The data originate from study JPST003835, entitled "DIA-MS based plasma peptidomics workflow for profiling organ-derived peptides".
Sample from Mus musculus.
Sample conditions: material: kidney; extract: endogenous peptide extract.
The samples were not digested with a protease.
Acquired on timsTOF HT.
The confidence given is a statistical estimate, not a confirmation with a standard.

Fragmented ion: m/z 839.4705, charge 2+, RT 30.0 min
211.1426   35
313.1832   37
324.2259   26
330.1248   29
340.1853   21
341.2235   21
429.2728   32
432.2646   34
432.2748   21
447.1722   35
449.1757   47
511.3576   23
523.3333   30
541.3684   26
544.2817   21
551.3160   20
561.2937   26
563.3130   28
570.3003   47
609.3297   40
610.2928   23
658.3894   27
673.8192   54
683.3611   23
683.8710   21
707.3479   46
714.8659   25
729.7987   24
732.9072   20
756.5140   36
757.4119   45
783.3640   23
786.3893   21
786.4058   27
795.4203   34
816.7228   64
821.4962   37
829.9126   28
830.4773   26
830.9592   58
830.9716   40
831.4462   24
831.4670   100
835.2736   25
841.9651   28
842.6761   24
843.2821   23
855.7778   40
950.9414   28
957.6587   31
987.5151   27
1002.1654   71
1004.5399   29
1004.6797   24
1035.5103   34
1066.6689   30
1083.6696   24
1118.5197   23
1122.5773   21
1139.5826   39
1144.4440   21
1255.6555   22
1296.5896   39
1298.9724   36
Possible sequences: {"NVVLLSTNYLETRR": "90%"}
Modifications: none; Theoretical neutral mass: 1676.9210 Da; Error: +3.3 ppm; Explained intensity: 26%; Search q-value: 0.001; From protein: LETM1 domain-containing protein 1 (Letmd1, Q924L1); Taxon: Mus musculus; Observed mass: 1676.926 Da
Peak labels:
313.1832 → b3
432.2646 → y3
544.2817 → y4-NH3
561.2937 → y9-H2O(2+)
570.3003 → y9(2+)
732.9072 → y12(2+)
830.4773 → prec-H2O(2+)
830.9592 → prec-NH3(2+)
830.9716 → prec-H2O(2+) 13C
831.4670 → prec-NH3(2+) 13C
987.5151 → b9-NH3
1004.5399 → b9
1035.5103 → y8-NH3
1139.5826 → y9